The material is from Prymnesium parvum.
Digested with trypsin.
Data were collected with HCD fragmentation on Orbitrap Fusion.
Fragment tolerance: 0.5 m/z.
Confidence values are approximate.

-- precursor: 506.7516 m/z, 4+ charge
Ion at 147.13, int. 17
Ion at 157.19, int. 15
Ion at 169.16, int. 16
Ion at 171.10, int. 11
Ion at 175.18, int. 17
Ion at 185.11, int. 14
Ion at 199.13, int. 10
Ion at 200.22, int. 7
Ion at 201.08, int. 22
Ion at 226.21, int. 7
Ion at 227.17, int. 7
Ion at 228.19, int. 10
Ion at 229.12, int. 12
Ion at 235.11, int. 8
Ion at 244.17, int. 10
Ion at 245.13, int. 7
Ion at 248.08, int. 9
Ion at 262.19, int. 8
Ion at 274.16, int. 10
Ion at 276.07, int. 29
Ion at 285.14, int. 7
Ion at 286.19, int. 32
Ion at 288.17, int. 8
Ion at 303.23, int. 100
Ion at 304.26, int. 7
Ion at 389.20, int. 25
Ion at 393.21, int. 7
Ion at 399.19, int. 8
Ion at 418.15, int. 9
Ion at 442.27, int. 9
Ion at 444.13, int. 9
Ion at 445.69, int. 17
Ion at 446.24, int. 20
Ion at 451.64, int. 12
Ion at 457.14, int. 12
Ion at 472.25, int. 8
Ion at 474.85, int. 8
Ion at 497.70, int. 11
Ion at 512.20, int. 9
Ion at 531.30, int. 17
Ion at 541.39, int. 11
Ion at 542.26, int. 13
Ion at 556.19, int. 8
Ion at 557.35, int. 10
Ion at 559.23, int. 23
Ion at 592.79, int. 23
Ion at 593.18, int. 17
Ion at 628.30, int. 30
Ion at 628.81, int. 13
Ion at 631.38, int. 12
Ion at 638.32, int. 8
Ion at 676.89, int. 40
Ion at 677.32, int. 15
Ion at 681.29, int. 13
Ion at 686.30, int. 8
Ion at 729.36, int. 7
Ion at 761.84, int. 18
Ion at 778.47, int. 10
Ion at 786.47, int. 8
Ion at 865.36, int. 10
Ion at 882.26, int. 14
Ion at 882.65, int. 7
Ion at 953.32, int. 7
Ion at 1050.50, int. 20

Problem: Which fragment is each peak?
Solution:
  303.23 y2
  676.89 y12^2+
  286.19 y2-NH3
  628.30 y11^2+
  389.20 b3
  559.23 b5
  592.79 y10^2+
  761.84 y14^2+
  175.18 y1
  157.19 y1-H2O
  865.36 y7-H2O
  274.16 b2
  557.35 y4-NH3
  442.27 y7^2+
  418.15 y3
  729.36 y6-NH3
  285.14 y2-H2O

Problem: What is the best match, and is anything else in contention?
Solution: LC[Carbamidomethyl]DIGLPATSIHGDRDQR
Reliability: very strong, 99%

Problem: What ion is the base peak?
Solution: That's y2 at m/z 303.23, in other words the last 2 residues (QR), charge 1+.